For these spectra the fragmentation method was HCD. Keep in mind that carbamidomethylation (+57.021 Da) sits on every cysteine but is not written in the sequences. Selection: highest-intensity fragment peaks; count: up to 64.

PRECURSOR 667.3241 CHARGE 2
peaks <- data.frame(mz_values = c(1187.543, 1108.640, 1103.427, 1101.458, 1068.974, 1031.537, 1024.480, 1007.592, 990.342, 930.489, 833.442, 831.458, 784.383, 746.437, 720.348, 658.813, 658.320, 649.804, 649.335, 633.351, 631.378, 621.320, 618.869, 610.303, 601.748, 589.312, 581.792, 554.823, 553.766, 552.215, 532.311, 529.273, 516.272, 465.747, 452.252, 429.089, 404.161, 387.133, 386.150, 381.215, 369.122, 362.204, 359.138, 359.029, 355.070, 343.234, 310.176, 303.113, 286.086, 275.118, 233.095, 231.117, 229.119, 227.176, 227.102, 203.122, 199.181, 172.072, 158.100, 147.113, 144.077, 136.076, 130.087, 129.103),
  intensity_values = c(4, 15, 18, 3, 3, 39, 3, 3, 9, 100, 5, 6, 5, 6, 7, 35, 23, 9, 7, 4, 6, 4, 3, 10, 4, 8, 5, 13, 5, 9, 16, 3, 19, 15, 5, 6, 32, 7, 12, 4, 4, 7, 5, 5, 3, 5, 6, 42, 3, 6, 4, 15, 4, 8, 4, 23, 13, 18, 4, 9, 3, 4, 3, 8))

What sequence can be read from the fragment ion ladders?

The 2+ precursor at m/z 667.3241 corresponds to a neutral mass of 1332.634 Da.

y ions in order from the C-terminus, measured from water plus a proton (19.018):
y1 147.113: +128.095 = K
y2 310.176: +163.063 = Y
y3 381.215: +71.039 = A
y4 452.252: +71.037 = A
y5 589.312: +137.060 = H
y6 720.348: +131.036 = M
y7 833.442: +113.094 = L/I
y8 930.489: +97.047 = P
y9 1031.537: +101.048 = T
The gap from the last y ion to the whole peptide (MH+) is 302.10, which corresponds to residues not identified by this step

b series, N-terminal residue first, counted from a proton (1.007):
b2 172.072: +171.065 = tentatively G + N, order unknown
b3 303.113: +131.041 = M
b4 404.161: +101.048 = T
b? 1024.480: +620.319 = residues not identified by this step
b? 1187.543: +163.063 = Y
From the last b ion up to MH+ less water: 128.09 = K

From these steps alone: {171.065}MTPLMHAAYK. Read L as L or I.

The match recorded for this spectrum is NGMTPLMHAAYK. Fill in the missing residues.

Gap 171.065 -> NG (171.064)
Its calculated mass is 1332.632 Da, and the precursor gives 1332.634.

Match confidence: 99%
What each peak is: 930.489 is y(8), 303.113 is b(3), 1031.537 is y(9), 658.813 is precursor-NH3++, 404.161 is b(4), 658.320 is precursor-H2O++, 516.272 is y(9)++, 172.072 is b(2), 465.747 is y(8)++, 386.150 is b(4)-H2O, 610.303 is y(11)++, 147.113 is y(1), 129.103 is y(1)-H2O, 589.312 is y(5), 720.348 is y(6), 387.133 is b(4)-NH3, 310.176 is y(2), 275.118 is a(3), 581.792 is y(10)++, 452.252 is y(4), 833.442 is y(7), 136.076 is imm(Y), 621.320 is PLMHAA internal, 233.095 is MT internal, 1187.543 is b(11), 381.215 is y(3), 1024.480 is b(10), 130.087 is y(1)-NH3, 286.086 is b(3)-NH3, 144.077 is a(2)